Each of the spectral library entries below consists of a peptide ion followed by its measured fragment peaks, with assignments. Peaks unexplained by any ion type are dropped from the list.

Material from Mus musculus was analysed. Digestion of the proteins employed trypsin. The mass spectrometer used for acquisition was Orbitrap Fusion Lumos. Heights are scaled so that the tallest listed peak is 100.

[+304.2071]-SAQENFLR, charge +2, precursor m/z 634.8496
mz[112.087] = 13 <imm(R-NH3)>
mz[120.080] = 44 <imm(F)>
mz[158.092] = 23 <y1-NH3>
mz[175.119] = 100 <y1>
mz[305.214] = 83 <tag ion>
mz[392.246] = 10 <b1>
mz[463.282] = 8 <b2>
mz[591.342] = 19 <b3>
mz[661.330] = 14 <y5-NH3>
mz[678.356] = 29 <y5>
mz[1268.692] = 20 <precursor>
Confidence: fairly confident

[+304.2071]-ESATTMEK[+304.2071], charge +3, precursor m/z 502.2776
mz[305.214] = 54 <tag ion>
mz[434.256] = 28 <b1>
mz[451.319] = 100 <y1>
mz[521.288] = 37 <b2>
mz[562.351] = 15 <y2-H2O>
mz[564.330] = 12 <a3>
mz[580.361] = 51 <y2>
mz[592.325] = 34 <b3>
mz[665.382] = 7 <a4>
mz[675.362] = 30 <b4-H2O>
mz[693.372] = 16 <b4>
mz[711.402] = 10 <y3>
mz[776.409] = 20 <b5-H2O>
mz[794.421] = 13 <b5>
Confidence: confident

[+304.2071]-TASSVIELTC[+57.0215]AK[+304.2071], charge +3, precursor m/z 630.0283
mz[187.144] = 2 <int(LT-CO)>
mz[197.128] = 3 <int(LT-H2O)>
mz[215.139] = 7 <int(LT)>
mz[225.123] = 3 <int(IE-H2O)>
mz[243.133] = 10 <int(IE)>
mz[262.085] = 3 <int(TC[+57.0215])>
mz[305.214] = 10 <tag ion>
mz[406.261] = 7 <b1>
mz[451.319] = 53 <y1>
mz[477.299] = 6 <b2>
mz[522.356] = 42 <y2>
mz[546.320] = 3 <b3-H2O>
mz[564.330] = 11 <b3>
mz[623.367] = 5 <a4>
mz[633.352] = 40 <b4-H2O>
mz[651.362] = 54 <b4>
mz[682.387] = 34 <y3>
mz[722.435] = 11 <a5>
mz[732.420] = 33 <b5-H2O>
mz[750.430] = 100 <b5>
mz[783.434] = 21 <y4>
mz[835.519] = 2 <a6>
mz[863.514] = 30 <b6>
mz[878.506] = 2 <y5-H2O>
mz[896.517] = 4 <y5>
mz[964.560] = 3 <a7>
mz[992.556] = 32 <b7>
mz[1007.549] = 2 <y6-H2O>
mz[1025.559] = 2 <y6>
mz[1105.635] = 2 <b8>
mz[1188.676] = 2 <b9-H2O>
Confidence: confident

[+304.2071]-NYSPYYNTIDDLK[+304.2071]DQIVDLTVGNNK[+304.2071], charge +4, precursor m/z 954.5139
mz[136.075] = 41 <imm(Y)>
mz[173.128] = 8 <int(TV-CO)>
mz[198.087] = 7 <int(NT-H2O)>
mz[201.123] = 11 <int(TV)>
mz[216.097] = 12 <int(NT)>
mz[233.128] = 12 <int(PY-CO)>
mz[244.092] = 13 <int(DQ)>
mz[261.122] = 8 <int(PY)>
mz[278.113] = 8 <int(YN)>
mz[305.214] = 41 <tag ion>
mz[328.185] = 6 <int(IVD)>
mz[379.160] = 7 <int(YNT)>
mz[419.256] = 24 <b1>
mz[451.319] = 62 <y1>
mz[548.335] = 12 <y2-NH3>
mz[554.325] = 10 <a2>
mz[565.362] = 36 <y2>
mz[582.319] = 37 <b2>
mz[651.340] = 49 <b3-H2O>
mz[661.421] = 9 <int(DLK[+304.2071])>
mz[669.351] = 95 <b3>
mz[676.392] = 19 <int(K[+304.2071]DQ)>
mz[679.404] = 22 <y3>
mz[719.398] = 19 <y4-NH3>
mz[736.425] = 78 <y4>
mz[748.392] = 11 <b4-H2O>
mz[776.447] = 17 <int(DDLK[+304.2071])>
mz[789.478] = 8 <int(LK[+304.2071]DQ)>
mz[818.469] = 7 <y5-NH3>
mz[835.494] = 23 <y5>
mz[901.471] = 21 <a5>
mz[929.466] = 100 <b5>
mz[936.539] = 11 <y6>
mz[1064.535] = 13 <a6>
mz[1092.530] = 40 <b6>
mz[1206.571] = 14 <b7>
mz[1289.608] = 31 <b8-H2O>
mz[1307.620] = 36 <b8>
mz[2196.137] = 14 <b13>
mz[2439.225] = 13 <b15>
Confidence: confident